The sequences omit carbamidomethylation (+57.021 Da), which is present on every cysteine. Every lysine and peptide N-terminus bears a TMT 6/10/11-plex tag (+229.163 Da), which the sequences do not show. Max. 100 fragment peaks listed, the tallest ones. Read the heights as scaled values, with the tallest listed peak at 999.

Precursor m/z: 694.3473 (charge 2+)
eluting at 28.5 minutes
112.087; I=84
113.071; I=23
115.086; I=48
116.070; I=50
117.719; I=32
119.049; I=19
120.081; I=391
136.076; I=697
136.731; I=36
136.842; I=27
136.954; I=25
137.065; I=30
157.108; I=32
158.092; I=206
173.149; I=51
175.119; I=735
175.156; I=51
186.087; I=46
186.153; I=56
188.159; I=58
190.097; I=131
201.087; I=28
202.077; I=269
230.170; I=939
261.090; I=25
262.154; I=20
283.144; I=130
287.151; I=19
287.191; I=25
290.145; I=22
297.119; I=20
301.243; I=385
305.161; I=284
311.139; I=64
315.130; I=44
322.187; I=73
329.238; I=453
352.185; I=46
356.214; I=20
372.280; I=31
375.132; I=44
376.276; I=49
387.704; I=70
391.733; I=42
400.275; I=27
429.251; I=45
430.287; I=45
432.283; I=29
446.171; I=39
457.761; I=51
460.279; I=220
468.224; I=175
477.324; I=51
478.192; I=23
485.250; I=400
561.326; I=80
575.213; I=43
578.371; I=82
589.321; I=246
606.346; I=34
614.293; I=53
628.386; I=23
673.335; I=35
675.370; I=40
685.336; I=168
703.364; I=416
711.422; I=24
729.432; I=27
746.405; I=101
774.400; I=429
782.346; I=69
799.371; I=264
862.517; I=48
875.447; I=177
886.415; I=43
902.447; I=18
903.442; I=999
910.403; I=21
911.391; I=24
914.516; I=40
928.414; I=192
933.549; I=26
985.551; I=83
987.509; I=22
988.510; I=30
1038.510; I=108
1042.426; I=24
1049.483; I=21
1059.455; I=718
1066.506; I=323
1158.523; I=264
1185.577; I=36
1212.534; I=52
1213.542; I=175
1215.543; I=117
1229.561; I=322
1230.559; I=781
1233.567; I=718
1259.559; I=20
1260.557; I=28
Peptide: VMENAEYFR - very strong
Molecular formula: C59[13C]4H95N14[15N]O18S | Mass error: -0.3 ppm | Matched intensity: 69% | Bonds covered: 8 of 8 | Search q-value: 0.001 | Precursor neutral mass: 1386.680 Da | Stretches of unproven order: none
Peaks accounted for: 112.09 imm(R-NH3); 120.08 imm(F); 136.08 imm(Y); 157.11 y1-H2O; 158.09 y1-NH3; 175.12 y1; 186.09 internal NA; 201.09 internal AE; 230.17 cleaved tag; 261.09 internal ME; 283.14 internal YF-CO; 297.12 internal ENA-H2O; 301.24 a1; 305.16 y2-NH3; 311.14 internal YF; 315.13 internal ENA; 322.19 y2; 329.24 b1; 375.13 internal MEN; 432.28 a2; 446.17 internal MENA; 460.28 b2; 468.22 y3-NH3; 478.19 internal NAEY; 485.25 y3; 561.33 a3; 589.32 b3; 614.29 y4; 675.37 a4; 685.34 y5; 703.36 b4; 746.41 a5; 774.40 b5; 782.35 y6-NH3; 799.37 y6; 875.45 a6; 886.42 b6-NH3; 903.44 b6; 910.40 y7-H2O; 911.39 y7-NH3; 928.41 y7; 1038.51 a7; 1042.43 y8-NH3; 1049.48 b7-NH3; 1059.46 y8; 1066.51 b7

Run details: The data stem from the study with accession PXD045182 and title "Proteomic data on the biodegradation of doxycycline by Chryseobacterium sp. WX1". This one is from Chryseobacterium sp. P567. Sample conditions: strain: WX1; material: cells; time: 24 h; medium: doxycycline degradation medium. Enzymatic digestion was performed using trypsin. Fragmentation by HCD; spectra measured on Orbitrap Exploris 480.